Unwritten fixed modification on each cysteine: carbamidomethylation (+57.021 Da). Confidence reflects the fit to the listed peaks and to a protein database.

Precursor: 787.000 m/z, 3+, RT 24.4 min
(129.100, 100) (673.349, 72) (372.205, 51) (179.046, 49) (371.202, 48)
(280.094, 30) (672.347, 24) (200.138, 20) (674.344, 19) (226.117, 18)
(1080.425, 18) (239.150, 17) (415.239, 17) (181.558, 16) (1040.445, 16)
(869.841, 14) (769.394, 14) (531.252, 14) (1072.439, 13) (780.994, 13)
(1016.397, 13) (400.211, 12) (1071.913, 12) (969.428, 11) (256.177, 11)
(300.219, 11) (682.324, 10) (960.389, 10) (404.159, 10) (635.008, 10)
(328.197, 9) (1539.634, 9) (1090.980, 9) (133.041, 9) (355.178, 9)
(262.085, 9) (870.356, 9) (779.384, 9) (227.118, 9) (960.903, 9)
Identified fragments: {"179.05": "y_1 +C", "280.09": "y_2 +T", "1016.40": "y_17^2", "1080.43": "y_18^2 +Q", "200.14": "b_2 +AK", "328.20": "b_3 +Q", "869.84": "b_14^2", "1040.45": "b_18^2", "1090.98": "b_19^2 +T", "262.09": "y_2-H2O", "404.16": "y_4-H2O", "1071.91": "y_18-NH3^2", "960.90": "b_16-NH3^2", "780.99": "precursor-H2O^3", "133.04": "imm(C(cam))"}
Match: AKQDSCRSQLCECDKAAATC (probable)
PTMs: only the fixed ones
Chemical formula: C89H151N31O36S4
Calculated mass: 2357.9821 Da
Cleavages seen: 5 of 19
Source protein: Phospholipase A2, membrane associated (PLA2G2A, P14555)
Position in protein: 98-117
Organism: Homo sapiens
Neutral mass: 2357.978 Da

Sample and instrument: Derived from Homo sapiens. The sample: material: tear fluid; extract: endogenous peptides (10 kDa filtrate). Digestion enzyme: none used. Setup: Orbitrap Eclipse, HCD.